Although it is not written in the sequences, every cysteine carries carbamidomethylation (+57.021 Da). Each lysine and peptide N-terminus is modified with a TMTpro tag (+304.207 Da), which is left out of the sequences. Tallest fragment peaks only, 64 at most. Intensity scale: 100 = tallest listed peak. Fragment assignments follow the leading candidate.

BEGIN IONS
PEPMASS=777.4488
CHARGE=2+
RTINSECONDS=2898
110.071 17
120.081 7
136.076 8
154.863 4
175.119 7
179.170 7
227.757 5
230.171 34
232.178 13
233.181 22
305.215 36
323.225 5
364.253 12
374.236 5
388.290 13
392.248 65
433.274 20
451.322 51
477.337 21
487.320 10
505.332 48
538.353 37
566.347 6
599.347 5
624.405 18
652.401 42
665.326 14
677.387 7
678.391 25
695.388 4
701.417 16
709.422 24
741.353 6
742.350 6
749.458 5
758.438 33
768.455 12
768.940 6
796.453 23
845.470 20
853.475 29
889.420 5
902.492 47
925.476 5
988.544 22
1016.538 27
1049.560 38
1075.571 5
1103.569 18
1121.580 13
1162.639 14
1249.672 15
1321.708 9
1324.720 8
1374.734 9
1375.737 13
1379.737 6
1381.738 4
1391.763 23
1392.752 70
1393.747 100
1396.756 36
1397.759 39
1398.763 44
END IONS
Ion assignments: 451.322 = y1+ +K, 538.353 = y2+ +S, 701.417 = y3+ +Y, 758.438 = y4+ +G, 845.470 = y5+ +S, 902.492 = y6+ +G, 1049.560 = y7+ +F, 1162.639 = y8+ +L, 392.248 = b1+ +S, 505.332 = b2+ +L, 652.401 = b3+ +F, 709.422 = b4+ +G, 796.453 = b5+ +S, 853.475 = b6+ +G, 1016.538 = b7+ +Y, 1103.569 = b8+ +S, 487.320 = b2-H2O+, 364.253 = a1+, 477.337 = a2+, 624.405 = a3+, 768.455 = a5+, 988.544 = a7+, 1075.571 = a8+, 768.940 = precursor-NH3++, 120.081 = imm(F), 136.076 = imm(Y), 305.215 = whole tag
Top candidate: SLFGSGYSK (very high, 99%)
Formula: C59[13C]14H114N12[15N]4O20
Precursor mass error: +5.4 ppm
Explained intensity: 52%
Protein match: Kinesin-like protein KIF1B (KIF1B, O60333)
Residues whose order the peaks leave open: none

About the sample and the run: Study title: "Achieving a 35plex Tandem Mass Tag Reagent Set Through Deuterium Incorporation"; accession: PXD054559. In terms of species, the sample is from Homo sapiens. Conditions of this sample: material: cells. Enzyme used for proteolysis: trypsin. For these spectra the fragmentation method was HCD.